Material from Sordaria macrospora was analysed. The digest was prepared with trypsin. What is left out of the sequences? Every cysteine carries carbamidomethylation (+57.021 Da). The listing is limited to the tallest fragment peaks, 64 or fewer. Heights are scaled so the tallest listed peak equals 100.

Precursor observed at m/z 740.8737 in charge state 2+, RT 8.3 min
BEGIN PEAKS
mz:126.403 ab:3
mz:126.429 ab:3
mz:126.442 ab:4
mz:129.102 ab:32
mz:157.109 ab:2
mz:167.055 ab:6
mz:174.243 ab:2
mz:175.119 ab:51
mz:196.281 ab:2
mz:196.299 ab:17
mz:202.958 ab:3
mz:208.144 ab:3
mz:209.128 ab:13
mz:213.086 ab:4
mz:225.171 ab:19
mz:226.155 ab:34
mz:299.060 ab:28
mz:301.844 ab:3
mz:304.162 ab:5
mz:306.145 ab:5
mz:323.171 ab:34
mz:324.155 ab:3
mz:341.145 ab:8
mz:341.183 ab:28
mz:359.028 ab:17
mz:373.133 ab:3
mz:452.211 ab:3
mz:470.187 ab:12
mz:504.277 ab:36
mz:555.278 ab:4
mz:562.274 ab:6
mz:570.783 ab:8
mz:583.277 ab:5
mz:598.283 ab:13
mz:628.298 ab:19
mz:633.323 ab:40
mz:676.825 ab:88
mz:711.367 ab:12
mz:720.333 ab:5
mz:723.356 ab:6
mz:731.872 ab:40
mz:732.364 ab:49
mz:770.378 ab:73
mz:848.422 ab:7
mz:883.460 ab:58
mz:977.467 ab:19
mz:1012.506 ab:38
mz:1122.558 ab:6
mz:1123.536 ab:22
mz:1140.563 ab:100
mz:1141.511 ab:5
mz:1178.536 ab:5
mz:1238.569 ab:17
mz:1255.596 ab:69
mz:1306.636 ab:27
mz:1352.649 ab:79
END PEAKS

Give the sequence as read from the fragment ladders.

The precursor at m/z 740.8737 with charge 2+ has a neutral mass of 1479.733 Da.

y ions, from the C-terminus, starting at water plus a proton (19.018):
y1 175.119: +156.101 = R
y2 304.162: +129.043 = E
y4 504.277: +200.115 = tentatively L/I + S, or T + V, order unknown
y5 633.323: +129.046 = E
y6 770.378: +137.055 = H
y7 883.460: +113.082 = L/I
y8 1012.506: +129.046 = E
y9 1140.563: +128.057 = Q
y10 1255.596: +115.033 = D
y11 1352.649: +97.053 = P
Mass difference, last y ion to MH+: 128.09 = K

The b ions, taken from the N-terminus, build up from a proton (1.007):
b2 226.155: +225.148 = tentatively K + P, order unknown
b3 341.183: +115.028 = D
b5 598.283: +257.100 = tentatively A + W, or C(+57.02) + P, or E + Q, order unknown
b6 711.367: +113.084 = L/I
b7 848.422: +137.055 = H
b8 977.467: +129.045 = E
b 1306.636: +329.169 = a gap that this step does not resolve
From the final b ion to the full peptide (MH+, water subtracted): 156.09 = R

These steps get as far as KPDQELHE{200.115}ER, leaving the gaps open. Read L as L or I.

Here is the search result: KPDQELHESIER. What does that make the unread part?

The gap of 200.115 is SI, calculated 200.116.
Calculated mass 1479.732 Da; observed 1479.733 Da.

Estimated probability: 99%
Matched peaks:
m/z 175.119: y1
m/z 304.162: y2
m/z 504.277: y4
m/z 633.323: y5
m/z 770.378: y6
m/z 883.460: y7
m/z 1012.506: y8
m/z 1140.563: y9
m/z 570.783: y9(2+)
m/z 1255.596: y10
m/z 628.298: y10(2+)
m/z 1352.649: y11
m/z 676.825: y11(2+)
m/z 226.155: b2
m/z 341.183: b3
m/z 598.283: b5
m/z 711.367: b6
m/z 848.422: b7
m/z 977.467: b8
m/z 1306.636: b11
m/z 157.109: y1-H2O
m/z 1122.558: y9-H2O
m/z 1123.536: y9-NH3
m/z 562.274: y9-NH3(2+)
m/z 1238.569: y10-NH3
m/z 208.144: b2-H2O
m/z 209.128: b2-NH3
m/z 323.171: b3-H2O
m/z 324.155: b3-NH3
m/z 452.211: b4-NH3
m/z 731.872: prec-H2O(2+)
m/z 732.364: prec-NH3(2+)
m/z 213.086: internal PD
m/z 341.145: internal PDQ
m/z 373.133: internal DQE
m/z 470.187: internal PDQE
m/z 720.333: internal PDQELH